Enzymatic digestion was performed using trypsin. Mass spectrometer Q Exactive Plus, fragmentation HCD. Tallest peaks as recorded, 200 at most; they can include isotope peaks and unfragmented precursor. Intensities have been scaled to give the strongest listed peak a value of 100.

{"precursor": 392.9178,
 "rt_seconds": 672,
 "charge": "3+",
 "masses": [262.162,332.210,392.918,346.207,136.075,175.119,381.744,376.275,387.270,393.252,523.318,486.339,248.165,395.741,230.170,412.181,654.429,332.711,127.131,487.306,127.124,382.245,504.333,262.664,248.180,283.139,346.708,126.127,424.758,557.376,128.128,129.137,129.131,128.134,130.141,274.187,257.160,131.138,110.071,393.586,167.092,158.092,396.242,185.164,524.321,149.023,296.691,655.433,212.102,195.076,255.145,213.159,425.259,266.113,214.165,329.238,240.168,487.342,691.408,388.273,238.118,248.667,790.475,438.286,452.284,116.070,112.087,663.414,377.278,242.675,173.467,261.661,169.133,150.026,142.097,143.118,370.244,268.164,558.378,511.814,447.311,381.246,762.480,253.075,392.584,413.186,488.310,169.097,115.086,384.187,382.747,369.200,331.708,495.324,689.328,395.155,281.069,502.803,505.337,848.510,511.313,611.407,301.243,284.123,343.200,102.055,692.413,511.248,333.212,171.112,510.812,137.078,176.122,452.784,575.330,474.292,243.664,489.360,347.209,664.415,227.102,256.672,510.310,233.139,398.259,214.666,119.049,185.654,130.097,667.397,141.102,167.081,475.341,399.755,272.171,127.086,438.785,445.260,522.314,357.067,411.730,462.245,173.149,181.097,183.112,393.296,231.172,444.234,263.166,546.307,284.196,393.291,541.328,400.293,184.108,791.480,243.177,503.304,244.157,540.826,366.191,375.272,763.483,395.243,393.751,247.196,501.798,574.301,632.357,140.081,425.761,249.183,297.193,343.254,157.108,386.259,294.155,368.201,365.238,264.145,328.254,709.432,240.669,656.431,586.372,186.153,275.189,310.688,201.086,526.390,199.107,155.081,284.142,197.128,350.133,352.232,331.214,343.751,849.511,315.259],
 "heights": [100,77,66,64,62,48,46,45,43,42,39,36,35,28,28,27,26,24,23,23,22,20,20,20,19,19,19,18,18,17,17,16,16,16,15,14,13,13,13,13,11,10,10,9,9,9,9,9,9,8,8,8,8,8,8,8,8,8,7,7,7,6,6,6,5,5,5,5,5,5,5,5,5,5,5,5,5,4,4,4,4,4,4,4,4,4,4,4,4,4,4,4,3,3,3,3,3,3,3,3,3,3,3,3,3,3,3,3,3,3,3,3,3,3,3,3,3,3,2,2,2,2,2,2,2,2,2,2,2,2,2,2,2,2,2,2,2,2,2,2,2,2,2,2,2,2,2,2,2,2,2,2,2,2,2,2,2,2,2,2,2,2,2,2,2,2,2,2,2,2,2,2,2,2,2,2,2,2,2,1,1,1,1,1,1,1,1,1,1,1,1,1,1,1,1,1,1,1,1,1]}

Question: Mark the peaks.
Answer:
110.071  Imm-H
112.087  Imm-R-NH3
126.127  reporter ion
127.124  reporter ion
127.131  reporter ion
128.128  reporter ion
128.134  reporter ion
129.131  reporter ion
129.137  reporter ion
130.141  reporter ion
131.138  reporter ion
141.102  PA-CO internal
143.118  AV-CO internal
157.108  y1-H2O
158.092  y1-NH3
169.097  PA internal
171.112  AV internal
175.119  y1
176.122  y1 iso1
185.164  VI-CO internal
213.159  VI internal
230.170  tag ion
231.172  tag ion iso1
257.160  y2-NH3
262.162  b2++
262.664  b2++ iso1
263.166  b2++ iso2
268.164  PAV internal
274.187  y2
275.189  y2 iso1
284.196  AVI internal
301.243  a1
310.688  b3++
329.238  b1
346.207  b4++
346.708  b4++ iso1
347.209  b4++ iso2
370.244  y3-NH3
381.246  PAVI internal
387.270  y3
388.273  y3 iso1
392.918  precursor+++
393.252  precursor+++ iso1
393.586  precursor+++ iso2
395.741  b5++
396.242  b5++ iso1
424.758  y7++
425.259  y7++ iso1
425.761  y7++ iso2
452.284  b6++
452.784  b6++ iso1
462.245  H(cam)PAV internal
486.339  y4
487.342  y4 iso1
495.324  a2
523.318  b2
524.321  b2 iso1
557.376  y5
558.378  y5 iso1
654.429  y6
655.433  y6 iso1
656.431  y6 iso2
663.414  a4
664.415  a4 iso1
691.408  b4
692.413  b4 iso1
762.480  a5
763.483  a5 iso1
790.475  b5
791.480  b5 iso1
848.510  y7
849.511  y7 iso1

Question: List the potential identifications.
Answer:
- (tmt)-VH(cam)PAVIVR (0.90)